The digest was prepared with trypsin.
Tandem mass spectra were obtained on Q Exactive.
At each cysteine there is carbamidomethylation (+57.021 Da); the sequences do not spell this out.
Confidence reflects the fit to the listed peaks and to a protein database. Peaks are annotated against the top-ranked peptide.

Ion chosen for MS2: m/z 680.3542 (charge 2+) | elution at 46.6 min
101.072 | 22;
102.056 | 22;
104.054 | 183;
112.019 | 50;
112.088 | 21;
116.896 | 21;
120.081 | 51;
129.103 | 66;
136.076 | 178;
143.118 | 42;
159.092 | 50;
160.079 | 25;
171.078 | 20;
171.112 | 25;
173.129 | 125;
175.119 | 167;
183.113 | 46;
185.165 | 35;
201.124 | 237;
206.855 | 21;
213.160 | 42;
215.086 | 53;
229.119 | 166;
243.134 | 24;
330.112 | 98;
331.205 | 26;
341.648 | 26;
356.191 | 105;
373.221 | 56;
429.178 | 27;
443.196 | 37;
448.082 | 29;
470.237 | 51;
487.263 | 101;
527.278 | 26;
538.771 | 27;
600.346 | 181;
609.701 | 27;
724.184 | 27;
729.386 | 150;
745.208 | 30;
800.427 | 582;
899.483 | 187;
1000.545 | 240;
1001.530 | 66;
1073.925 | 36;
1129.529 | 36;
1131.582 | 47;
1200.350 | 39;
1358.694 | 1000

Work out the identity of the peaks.
- 175.119: y1
- 373.221: y3
- 487.263: y4
- 600.346: y5
- 729.386: y6
- 800.427: y7
- 1000.545: y9
- 1131.582: y10
- 229.119: b2
- 356.191: y3-NH3
- 470.237: y4-NH3
- 443.196: b4-H2O
- 201.124: a2
- 143.118: internal VA-CO
- 171.112: internal VA
- 243.134: internal EI
- 102.056: imm E
- 104.054: imm M
- 112.088: imm R-NH3

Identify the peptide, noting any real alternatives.
LDMTVAEINPTR
Estimated probability: 99%